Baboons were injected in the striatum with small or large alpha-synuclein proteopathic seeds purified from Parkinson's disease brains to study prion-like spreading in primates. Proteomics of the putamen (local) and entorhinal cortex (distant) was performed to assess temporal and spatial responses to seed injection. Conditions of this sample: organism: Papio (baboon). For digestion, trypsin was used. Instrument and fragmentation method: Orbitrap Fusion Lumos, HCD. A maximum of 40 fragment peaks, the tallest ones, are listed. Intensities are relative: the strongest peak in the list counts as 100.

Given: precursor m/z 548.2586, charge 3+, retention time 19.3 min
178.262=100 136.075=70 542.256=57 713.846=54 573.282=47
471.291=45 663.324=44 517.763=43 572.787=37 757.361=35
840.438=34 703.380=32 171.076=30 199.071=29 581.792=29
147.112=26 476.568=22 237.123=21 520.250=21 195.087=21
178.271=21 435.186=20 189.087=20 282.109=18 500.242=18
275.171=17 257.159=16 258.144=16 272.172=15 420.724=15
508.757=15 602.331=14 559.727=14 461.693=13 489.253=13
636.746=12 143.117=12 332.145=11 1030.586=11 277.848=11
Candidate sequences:
1. ESTYQGHHTMPVQK	near certain
Mods: none | Monoisotopic mass: 1641.7569 Da | Mass error: -1.8 ppm | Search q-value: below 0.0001 | Source protein: Cytochrome c oxidase subunit 3 (COX3, A0A895G7S8) | Precursor neutral mass: 1641.754 Da | Order not fixed by the main ion series: P11-V12
Matched peaks:
178.262=100(unassigned) 136.075=70(imm Y) 542.256=57(prec-H2O+++) 713.846=54(y12++) 573.282=47(y10-NH3++)
471.291=45(y4) 663.324=44(y11++) 517.763=43(y9++) 572.787=37(y10-H2O++) 757.361=35(y13++)
840.438=34(y7) 703.380=32(y6) 171.076=30(unassigned) 199.071=29(b2-H2O) 581.792=29(y10++)
147.112=26(y1) 476.568=22(unassigned) 237.123=21(unassigned) 520.250=21(unassigned) 195.087=21(internal GH)
178.271=21(unassigned) 435.186=20(unassigned) 189.087=20(a2) 282.109=18(unassigned) 500.242=18(unassigned)
275.171=17(y2) 257.159=16(y2-H2O) 258.144=16(y2-NH3) 272.172=15(unassigned) 420.724=15(y7++)
508.757=15(y9-H2O++) 602.331=14(y5) 559.727=14(unassigned) 461.693=13(b8-H2O++) 489.253=13(y8++)
636.746=12(unassigned) 143.117=12(unassigned) 332.145=11(internal GHH) 1030.586=11(unassigned) 277.848=11(unassigned)